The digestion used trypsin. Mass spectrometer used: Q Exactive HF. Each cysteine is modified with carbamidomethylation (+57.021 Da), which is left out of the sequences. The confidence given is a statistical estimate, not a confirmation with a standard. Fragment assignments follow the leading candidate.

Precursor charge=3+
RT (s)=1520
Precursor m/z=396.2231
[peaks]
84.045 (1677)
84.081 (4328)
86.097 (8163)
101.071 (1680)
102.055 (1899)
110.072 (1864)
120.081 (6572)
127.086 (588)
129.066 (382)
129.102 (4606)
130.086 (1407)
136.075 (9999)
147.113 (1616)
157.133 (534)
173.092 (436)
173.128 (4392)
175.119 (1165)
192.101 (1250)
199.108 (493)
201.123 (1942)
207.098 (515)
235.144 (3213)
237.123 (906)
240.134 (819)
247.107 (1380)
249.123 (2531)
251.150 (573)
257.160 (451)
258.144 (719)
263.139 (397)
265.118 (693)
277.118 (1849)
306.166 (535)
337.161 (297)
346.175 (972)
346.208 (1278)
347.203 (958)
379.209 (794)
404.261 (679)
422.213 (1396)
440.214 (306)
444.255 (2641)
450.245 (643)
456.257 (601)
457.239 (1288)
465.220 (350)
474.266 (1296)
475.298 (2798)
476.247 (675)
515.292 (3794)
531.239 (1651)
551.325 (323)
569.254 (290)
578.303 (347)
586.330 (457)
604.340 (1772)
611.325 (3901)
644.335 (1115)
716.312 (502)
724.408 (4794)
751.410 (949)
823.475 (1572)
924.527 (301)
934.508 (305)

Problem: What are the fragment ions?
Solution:
- imm Q-NH3, 84.045
- imm K-NH3, 84.081
- imm L/I, 86.097
- imm Q, 101.071
- imm H, 110.072
- y1-H2O, 129.102
- y1-NH3, 130.086
- imm Y, 136.075
- y1, 147.113
- a2, 235.144
- y2-H2O, 257.160
- y2-NH3, 258.144
- b2, 263.139
- y5^2+, 306.166
- int HQA, 337.161
- b3-H2O, 346.175
- y3, 346.208
- int IHQ, 379.209
- int IHQA, 450.245
- y4-H2O, 456.257
- y4-NH3, 457.239
- int HQAQ, 465.220
- y4, 474.266
- y5, 611.325
- y6, 724.408
- y7, 823.475
- y8, 924.527

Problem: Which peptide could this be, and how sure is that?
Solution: VYTVIHQAQK (firm)
Looks chimeric with: LAEKEEEFEATRK, charge 4, m/z 395.70; its peaks: y3 404.261, y4 475.298, y5 604.340, y6 751.410